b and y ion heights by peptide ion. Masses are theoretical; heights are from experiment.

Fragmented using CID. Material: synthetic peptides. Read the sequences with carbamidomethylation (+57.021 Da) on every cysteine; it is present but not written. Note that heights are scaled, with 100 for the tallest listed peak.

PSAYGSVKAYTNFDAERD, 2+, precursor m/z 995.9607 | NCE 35
290.1459 2 y(2)+
419.1885 4 y(3)+
431.2269 2 b(9)++
476.2140 4 b(5)+
490.2256 21 y(4)+
512.7585 3 b(10)++
563.2460 2 b(6)+
565.7411 2 y(9)++
601.2596 6 y(10)++
605.2526 7 y(5)+
620.3038 2 b(12)++
662.3144 7 b(7)+
665.3071 2 y(11)++
693.8381 3 b(13)++
714.8413 6 y(12)++
751.3515 3 b(14)++
752.3210 9 y(6)+
758.3574 9 y(13)++
786.8681 6 y(14)++
790.4094 13 b(8)+
851.3914 3 b(16)++
861.4465 16 b(9)+
866.3639 13 y(7)+
868.3997 20 y(15)++
903.9183 17 y(16)++
929.4420 100 b(17)++
947.4343 11 y(17)++
967.4116 51 y(8)+
1024.5098 9 b(10)+
1125.5575 6 b(11)+
1130.4749 47 y(9)+
1201.5120 60 y(10)+
1239.6005 5 b(12)+
1329.6069 46 y(11)+
1386.6688 2 b(13)+
1428.6754 8 y(12)+
1501.6958 20 b(14)+
1515.7074 7 y(13)+
1572.7289 10 y(14)+
1701.7755 5 b(16)+
1735.7922 3 y(15)+

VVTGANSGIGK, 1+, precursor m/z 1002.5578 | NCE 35
317.2183 3 y(3)+
357.2133 3 b(4)+
374.2398 16 y(4)+
428.2504 6 b(5)+
461.2718 34 y(5)+
542.2933 10 b(6)+
575.3148 38 y(6)+
629.3253 11 b(7)+
646.3519 14 y(7)+
686.3468 21 b(8)+
703.3734 41 y(8)+
799.4308 31 b(9)+
804.4210 100 y(9)+
856.4523 10 b(10)+
903.4894 7 y(10)+

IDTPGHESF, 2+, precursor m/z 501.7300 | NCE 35
166.0863 42 y(1)+
229.1183 35 b(2)+
253.1183 63 y(2)+
260.1135 4 y(4)++
311.1532 100 b(6)++
330.1660 29 b(3)+
337.1506 11 y(6)++
375.6745 7 b(7)++
382.1609 4 y(3)+
387.6745 21 y(7)++
419.1905 89 b(8)++
427.2187 11 b(4)+
445.1880 4 y(8)++
484.2402 79 b(5)+
519.2198 2 y(4)+
576.2413 4 y(5)+
621.2991 4 b(6)+
673.2940 67 y(6)+
750.3417 5 b(7)+
774.3417 61 y(7)+
837.3737 16 b(8)+
889.3687 8 y(8)+

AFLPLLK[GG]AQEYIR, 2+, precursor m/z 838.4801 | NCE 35
288.2030 2 y(2)+
332.1969 1 b(3)+
451.2664 5 y(3)+
542.3337 4 b(5)+
567.8170 2 y(8)++
580.3090 7 y(4)+
655.4178 7 b(6)+
672.8853 100 y(10)++
694.8823 1 b(11)++
708.3675 8 y(5)+
729.4274 24 y(11)++
779.4046 14 y(6)+
802.9616 2 y(12)++
897.5557 7 b(7)+
968.5928 3 b(8)+
1021.5425 15 y(7)+
1096.6514 3 b(9)+
1134.6266 6 y(8)+
1225.6940 2 b(10)+
1247.7107 2 y(9)+
1344.7634 12 y(10)+
1388.7572 1 b(11)+
1501.8413 3 b(12)+

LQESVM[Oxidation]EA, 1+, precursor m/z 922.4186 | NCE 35
366.1329 28 y(3)+
371.1925 12 b(3)+
458.2245 2 b(4)+
465.2014 12 y(4)+
552.2334 18 y(5)+
557.2930 27 b(5)+
681.2760 47 y(6)+
704.3284 43 b(6)+
809.3345 9 y(7)+
833.3710 100 b(7)+